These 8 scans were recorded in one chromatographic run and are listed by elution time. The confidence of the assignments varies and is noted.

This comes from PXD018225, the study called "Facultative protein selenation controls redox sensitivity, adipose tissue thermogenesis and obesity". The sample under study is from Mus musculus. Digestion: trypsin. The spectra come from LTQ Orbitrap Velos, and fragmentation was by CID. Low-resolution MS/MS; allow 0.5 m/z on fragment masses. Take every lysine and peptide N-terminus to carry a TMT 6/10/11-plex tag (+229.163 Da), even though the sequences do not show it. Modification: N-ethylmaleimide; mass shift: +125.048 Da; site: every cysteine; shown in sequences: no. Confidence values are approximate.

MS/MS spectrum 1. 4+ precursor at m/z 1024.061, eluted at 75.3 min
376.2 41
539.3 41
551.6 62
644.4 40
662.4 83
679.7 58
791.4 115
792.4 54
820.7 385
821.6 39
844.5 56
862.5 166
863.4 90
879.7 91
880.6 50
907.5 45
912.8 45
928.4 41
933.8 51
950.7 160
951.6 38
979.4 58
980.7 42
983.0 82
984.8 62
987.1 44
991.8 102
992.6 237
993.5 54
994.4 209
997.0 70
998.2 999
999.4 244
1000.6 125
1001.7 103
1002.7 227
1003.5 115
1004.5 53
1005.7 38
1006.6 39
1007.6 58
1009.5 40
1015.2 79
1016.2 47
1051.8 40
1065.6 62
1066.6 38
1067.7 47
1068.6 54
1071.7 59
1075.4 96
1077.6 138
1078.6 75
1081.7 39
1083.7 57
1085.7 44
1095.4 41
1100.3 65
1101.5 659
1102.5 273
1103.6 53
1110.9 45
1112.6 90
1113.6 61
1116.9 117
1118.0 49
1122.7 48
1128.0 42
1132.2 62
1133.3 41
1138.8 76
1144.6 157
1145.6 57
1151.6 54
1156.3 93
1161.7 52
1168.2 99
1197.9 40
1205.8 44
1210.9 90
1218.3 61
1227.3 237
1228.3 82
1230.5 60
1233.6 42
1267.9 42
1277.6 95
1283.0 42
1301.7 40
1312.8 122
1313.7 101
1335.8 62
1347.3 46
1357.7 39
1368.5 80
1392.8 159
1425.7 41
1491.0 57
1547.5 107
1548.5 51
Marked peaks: {"y1": 376.2, "y4": 662.4, "y5": 791.4, "y6": 862.5, "y7": 999.4, "y8": 1112.6, "y10": 1357.7, "y21++": 1227.3, "y26+++": 998.2, "b4": 844.5, "b7": 1101.5, "b12++": 820.7, "b15++": 983.0, "b17++": 1075.4, "b18++": 1132.2, "b23++": 1368.5, "b24+++": 950.7, "b25+++": 994.4, "b26++": 1547.5, "b30+++": 1168.2, "b31+++": 1210.9, "b27+++ or y29-H2O+++": 1077.6, "y5 13C": 792.4, "y6 13C": 863.4, "y7 13C": 1000.6, "b7 13C": 1102.5, "y8 13C": 1113.6}
ID: GKAEAADLRPGDIIVAINGQSAENMLHAEAQSK via the M+1 peak 70% or GKAEAADLRPGDIIVAIN[Deamidated]GQSAENMLHAEAQSK 15% or GKAEAADLRPGDIIVAINGQSAEN[Deamidated]MLHAEAQSK 5%
Deamidation and a 13C precursor both add about 1 Da.

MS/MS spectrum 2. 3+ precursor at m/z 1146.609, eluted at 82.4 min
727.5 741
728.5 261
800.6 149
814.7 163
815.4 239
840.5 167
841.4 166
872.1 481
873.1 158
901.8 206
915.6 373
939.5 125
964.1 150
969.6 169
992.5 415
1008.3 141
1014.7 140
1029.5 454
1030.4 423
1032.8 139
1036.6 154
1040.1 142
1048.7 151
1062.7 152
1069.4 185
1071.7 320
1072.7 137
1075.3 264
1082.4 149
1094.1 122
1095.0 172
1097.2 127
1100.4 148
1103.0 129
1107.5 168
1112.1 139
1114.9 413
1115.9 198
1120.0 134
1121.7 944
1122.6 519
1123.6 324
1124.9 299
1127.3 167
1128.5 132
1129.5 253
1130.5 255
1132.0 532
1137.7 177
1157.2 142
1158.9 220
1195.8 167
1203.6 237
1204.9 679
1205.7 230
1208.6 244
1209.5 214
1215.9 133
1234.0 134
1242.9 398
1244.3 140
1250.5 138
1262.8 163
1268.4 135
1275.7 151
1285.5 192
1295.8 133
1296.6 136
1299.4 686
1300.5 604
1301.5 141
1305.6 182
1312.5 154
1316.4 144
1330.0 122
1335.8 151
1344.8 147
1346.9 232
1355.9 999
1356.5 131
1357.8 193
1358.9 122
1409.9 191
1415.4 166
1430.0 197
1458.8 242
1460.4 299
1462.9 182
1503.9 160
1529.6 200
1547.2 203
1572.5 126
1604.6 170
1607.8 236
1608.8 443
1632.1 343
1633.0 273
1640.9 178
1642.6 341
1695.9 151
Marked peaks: {"y7": 727.5, "y8": 840.5, "y11": 1121.7, "y12": 1208.6, "y13": 1295.8, "y14": 1409.9, "y16": 1607.8, "y21++": 1204.9, "y25++": 1430.0, "b7": 1029.5, "b11++": 872.1, "b12++": 915.6, "b13++": 964.1, "b14++": 1014.7, "b15++": 1071.7, "b16++": 1114.9, "b19++": 1242.9, "b20++": 1299.4, "b21++": 1355.9, "b27++": 1632.1, "y7 13C": 728.5, "y11 13C": 1122.6, "y12 13C": 1209.5}
ID: DSFTFSDEKLNSPTNSSPALLPSAVTPR via the M+1 peak 98%
PTMs: only the fixed ones

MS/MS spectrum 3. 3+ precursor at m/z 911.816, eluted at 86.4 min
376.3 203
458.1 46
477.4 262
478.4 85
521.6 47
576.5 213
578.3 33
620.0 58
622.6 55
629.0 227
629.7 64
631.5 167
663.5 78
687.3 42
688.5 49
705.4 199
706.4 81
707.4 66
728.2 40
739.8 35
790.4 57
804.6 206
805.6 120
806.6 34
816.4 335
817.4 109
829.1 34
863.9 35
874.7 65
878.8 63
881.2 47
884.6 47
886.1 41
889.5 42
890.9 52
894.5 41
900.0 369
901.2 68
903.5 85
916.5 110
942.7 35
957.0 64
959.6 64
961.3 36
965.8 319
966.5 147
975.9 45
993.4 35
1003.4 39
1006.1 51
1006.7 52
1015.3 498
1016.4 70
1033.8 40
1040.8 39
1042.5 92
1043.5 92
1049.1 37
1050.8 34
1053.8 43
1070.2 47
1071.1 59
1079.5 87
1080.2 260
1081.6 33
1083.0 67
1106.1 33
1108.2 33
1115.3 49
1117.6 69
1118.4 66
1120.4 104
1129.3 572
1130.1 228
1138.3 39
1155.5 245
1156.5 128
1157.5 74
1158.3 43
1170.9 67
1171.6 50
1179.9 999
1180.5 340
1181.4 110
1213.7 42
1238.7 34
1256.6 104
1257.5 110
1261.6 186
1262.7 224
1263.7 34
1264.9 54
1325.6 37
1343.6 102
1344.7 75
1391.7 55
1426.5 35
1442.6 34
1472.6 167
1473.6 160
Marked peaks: {"y1": 376.3, "y2": 477.4, "y3": 576.5, "y4": 705.4, "y5": 804.6, "y6": 903.5, "y9": 1261.6, "y9++": 631.5, "y15++": 959.6, "b5": 816.4, "b7": 1042.5, "b8": 1155.5, "b9": 1256.6, "b9++": 629.0, "b10": 1343.6, "b11": 1472.6, "b15++": 965.8, "b16++": 1015.3, "b18++": 1129.3, "b19++": 1179.9, "y2 13C": 478.4, "y4 13C": 706.4, "y5 13C": 805.6, "b5 13C": 817.4, "b8 13C": 1156.5, "b10 13C": 1344.7, "b11 13C": 1473.6}
ID: AEEQEPELTST[Formyl]PNFVVEVTK 75% or AEEQEPELTS[Formyl]TPNFVVEVTK 15%
Same sequence; the site is what is uncertain.

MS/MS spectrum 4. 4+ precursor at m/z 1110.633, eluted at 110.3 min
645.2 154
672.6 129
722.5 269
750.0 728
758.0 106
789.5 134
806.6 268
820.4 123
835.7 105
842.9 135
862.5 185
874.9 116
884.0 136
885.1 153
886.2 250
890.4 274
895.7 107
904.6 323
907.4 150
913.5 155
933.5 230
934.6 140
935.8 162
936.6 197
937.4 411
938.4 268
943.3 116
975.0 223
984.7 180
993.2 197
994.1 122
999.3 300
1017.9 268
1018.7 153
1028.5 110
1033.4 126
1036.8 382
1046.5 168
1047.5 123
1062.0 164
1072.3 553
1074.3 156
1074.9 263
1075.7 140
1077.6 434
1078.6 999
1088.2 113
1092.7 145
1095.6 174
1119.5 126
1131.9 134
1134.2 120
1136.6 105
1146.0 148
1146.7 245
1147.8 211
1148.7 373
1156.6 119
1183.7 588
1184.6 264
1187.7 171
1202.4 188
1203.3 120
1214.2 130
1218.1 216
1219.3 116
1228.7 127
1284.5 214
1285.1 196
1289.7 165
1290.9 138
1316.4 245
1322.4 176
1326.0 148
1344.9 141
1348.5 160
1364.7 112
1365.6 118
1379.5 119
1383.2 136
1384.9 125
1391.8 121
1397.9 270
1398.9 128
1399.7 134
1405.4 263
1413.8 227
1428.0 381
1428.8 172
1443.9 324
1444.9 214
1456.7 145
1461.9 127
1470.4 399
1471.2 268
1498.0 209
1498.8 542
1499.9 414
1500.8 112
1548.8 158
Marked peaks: nothing assigned
ID: not identified

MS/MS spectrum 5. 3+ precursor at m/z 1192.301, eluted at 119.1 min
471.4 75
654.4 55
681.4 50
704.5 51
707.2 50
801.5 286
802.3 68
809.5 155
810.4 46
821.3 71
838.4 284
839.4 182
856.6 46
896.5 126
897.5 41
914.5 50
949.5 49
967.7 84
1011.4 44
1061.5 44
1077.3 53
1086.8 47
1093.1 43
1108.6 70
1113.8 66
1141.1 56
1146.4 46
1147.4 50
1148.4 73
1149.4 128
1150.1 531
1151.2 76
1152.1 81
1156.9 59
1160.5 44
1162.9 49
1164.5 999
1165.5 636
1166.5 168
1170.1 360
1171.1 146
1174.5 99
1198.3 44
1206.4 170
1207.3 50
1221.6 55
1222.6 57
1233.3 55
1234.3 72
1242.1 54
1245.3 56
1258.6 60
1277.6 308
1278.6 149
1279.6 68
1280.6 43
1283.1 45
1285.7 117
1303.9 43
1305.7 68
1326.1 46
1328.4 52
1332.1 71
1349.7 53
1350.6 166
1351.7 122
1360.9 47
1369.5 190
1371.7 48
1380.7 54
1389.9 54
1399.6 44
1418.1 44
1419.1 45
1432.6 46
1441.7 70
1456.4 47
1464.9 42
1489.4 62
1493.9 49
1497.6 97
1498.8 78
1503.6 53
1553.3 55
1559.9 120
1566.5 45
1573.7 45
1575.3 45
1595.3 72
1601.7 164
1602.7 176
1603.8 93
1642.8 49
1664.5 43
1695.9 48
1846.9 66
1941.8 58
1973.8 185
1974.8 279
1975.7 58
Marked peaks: {"y8": 838.4, "y11": 1164.5, "y12": 1277.6, "y15": 1601.7, "y15++": 801.5, "y18++": 967.7, "b4": 681.4, "b5": 809.5, "b6": 896.5, "b8": 1108.6, "b9": 1221.6, "b10": 1350.6, "b11": 1497.6, "b16": 1973.8, "b19++": 1149.4, "b20++": 1206.4, "b23++": 1369.5, "b5 13C": 810.4, "y8 13C": 839.4, "b6 13C": 897.5, "y11 13C": 1165.5, "y12 13C": 1278.6, "b10 13C": 1351.7, "b11 13C": 1498.8, "y15 13C": 1602.7, "b16 13C": 1974.8}
ID: QIPLQSPDLEFGSGFQPQVLPTQPSPVAPS[Formyl]R 70% or QIPLQSPDLEFGSGFQPQVLPTQPS[Formyl]PVAPSR 10% or another sequence or form 20%
Same sequence; the site is what is uncertain.

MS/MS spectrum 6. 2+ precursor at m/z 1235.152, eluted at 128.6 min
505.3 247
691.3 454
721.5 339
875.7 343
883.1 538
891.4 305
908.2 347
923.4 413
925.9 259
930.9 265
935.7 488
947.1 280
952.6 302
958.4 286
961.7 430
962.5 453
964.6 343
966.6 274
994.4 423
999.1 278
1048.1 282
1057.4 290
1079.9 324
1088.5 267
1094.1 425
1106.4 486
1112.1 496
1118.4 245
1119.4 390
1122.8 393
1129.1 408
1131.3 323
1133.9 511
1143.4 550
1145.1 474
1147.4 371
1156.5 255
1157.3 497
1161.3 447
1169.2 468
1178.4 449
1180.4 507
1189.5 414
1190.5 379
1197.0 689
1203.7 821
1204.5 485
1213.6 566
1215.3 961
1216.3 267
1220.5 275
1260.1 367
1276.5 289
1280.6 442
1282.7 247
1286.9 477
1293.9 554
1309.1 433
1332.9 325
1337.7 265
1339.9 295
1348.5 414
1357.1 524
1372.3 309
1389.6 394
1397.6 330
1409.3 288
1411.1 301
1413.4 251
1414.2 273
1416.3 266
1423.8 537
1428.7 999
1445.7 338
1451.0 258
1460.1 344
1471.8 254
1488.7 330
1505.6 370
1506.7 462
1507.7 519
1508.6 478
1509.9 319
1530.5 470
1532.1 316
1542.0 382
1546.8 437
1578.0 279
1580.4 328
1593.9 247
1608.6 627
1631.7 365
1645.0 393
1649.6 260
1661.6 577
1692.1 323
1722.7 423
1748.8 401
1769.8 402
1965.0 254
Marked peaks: {"y2": 505.3, "y4": 691.3, "y8": 1189.5, "y11": 1546.8, "y13": 1748.8, "b4": 721.5, "b6": 923.4, "b9": 1280.6, "b10": 1337.7, "b12": 1631.7, "b15": 1965.0, "y8 13C": 1190.5}
ID: SIYQSS[Formyl]PLFGMYFSVEK 20% or SIYQS[Formyl]SPLFGMYFSVEK 20% or another sequence or form 60%
Same sequence; the site is what is uncertain.

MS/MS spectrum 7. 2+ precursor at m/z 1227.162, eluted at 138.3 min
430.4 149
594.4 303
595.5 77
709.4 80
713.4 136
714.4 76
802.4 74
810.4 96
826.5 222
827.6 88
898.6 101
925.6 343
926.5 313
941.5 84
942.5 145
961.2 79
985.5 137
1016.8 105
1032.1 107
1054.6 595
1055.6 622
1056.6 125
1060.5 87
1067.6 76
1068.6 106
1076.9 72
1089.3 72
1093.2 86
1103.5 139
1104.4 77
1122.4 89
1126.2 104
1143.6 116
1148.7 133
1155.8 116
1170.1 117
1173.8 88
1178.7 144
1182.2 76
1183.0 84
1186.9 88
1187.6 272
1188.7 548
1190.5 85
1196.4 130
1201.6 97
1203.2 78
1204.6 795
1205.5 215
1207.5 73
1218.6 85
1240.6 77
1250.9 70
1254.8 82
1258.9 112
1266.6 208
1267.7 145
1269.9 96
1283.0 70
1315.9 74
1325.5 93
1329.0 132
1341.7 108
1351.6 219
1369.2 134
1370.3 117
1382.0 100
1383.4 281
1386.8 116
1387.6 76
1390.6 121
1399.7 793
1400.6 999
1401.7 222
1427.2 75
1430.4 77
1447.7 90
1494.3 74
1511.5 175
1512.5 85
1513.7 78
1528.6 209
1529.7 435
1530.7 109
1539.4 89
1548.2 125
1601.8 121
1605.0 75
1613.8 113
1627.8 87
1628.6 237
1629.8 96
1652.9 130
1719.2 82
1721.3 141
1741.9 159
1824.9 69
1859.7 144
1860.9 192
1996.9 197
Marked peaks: {"y3": 594.4, "y4": 709.4, "y5": 810.4, "y6": 941.5, "y8": 1187.6, "y10": 1399.7, "y11": 1528.6, "y12": 1627.8, "b5": 713.4, "b6": 826.5, "b7": 925.6, "b8": 1054.6, "b10": 1266.6, "y3 13C": 595.5, "b5 13C": 714.4, "b6 13C": 827.6, "b10 13C": 1267.7}
ID: SLPAS[Formyl]LVEPDFVMTDFAK 65% or S[Formyl]LPASLVEPDFVMTDFAK 25% or another sequence or form 10%
Same sequence; the site is what is uncertain.

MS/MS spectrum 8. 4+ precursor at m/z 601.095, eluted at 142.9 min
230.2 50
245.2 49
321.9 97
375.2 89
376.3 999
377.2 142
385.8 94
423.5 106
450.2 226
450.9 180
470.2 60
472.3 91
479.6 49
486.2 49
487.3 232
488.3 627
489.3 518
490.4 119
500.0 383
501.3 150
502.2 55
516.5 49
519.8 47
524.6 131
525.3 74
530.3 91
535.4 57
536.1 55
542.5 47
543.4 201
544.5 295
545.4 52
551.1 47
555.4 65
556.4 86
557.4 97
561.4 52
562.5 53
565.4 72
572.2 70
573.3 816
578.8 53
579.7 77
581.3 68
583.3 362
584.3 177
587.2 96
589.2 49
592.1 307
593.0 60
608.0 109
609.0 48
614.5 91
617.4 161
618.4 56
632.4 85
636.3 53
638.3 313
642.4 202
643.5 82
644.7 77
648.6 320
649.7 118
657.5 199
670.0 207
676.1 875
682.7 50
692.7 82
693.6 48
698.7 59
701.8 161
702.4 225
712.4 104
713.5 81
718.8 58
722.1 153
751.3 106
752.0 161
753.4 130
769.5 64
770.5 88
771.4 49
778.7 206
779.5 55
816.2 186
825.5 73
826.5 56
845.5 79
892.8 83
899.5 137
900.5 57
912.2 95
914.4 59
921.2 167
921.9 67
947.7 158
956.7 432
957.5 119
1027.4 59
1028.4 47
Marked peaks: {"y1": 376.3, "y2": 489.3, "y4": 617.4, "y5": 845.5, "y7++": 544.5, "y10++": 701.8, "y12++": 816.2, "b3": 543.4, "b4": 642.4, "b5": 770.5, "b6": 899.5, "b7++": 500.0, "b8++": 557.4, "b9++": 608.0, "b10++": 657.5, "b11++": 722.1, "b12++": 778.7, "b13++": 892.8, "b15++": 956.7, "b10-H2O++": 648.6, "b14-H2O++": 912.2, "y1 13C": 377.2, "y2 13C": 490.4, "y4 13C": 618.4, "b4 13C": 643.5, "b5 13C": 771.4, "b6 13C": 900.5}
ID: ITVVQEVDTVEICGALK via the M+1 peak 99%
PTMs: only the fixed ones